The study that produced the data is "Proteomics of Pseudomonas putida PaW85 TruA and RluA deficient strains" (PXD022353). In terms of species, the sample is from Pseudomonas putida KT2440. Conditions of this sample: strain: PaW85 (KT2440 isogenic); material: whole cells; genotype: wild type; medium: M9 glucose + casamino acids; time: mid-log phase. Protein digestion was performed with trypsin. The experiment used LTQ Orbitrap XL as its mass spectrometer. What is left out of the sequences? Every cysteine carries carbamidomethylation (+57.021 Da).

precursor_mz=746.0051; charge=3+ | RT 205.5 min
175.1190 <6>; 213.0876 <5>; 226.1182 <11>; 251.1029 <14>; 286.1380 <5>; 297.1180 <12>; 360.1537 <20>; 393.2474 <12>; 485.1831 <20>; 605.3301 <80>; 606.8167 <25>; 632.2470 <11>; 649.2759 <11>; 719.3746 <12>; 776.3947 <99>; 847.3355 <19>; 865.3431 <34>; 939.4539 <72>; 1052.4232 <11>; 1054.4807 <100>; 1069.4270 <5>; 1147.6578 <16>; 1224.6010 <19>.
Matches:
  QANMGFTDFGLDYGNPDFVK (secure)
Calculated mass: 2234.9943 Da; Precursor error: -0.4 ppm; Intensity explained: 88%; Cleavages seen: 10 of 19; Protein's organism: Pseudomonas putida; Order not fixed by the main ion series: Q1-F6, T7-D8, P16-D17, F18-K20
Peak assignments:
1054.48	y9
776.39	y7
605.33	y5
939.45	y8
865.34	b8
485.18	b5-NH3
360.15	int PDF
1224.60	y11
847.34	b8-H2O
297.12	b3-NH3
719.37	y6
393.25	y3
649.28	b6
1052.42	b10-NH3
632.25	b6-NH3
1069.43	b10
286.14	int GLD
213.09	int PD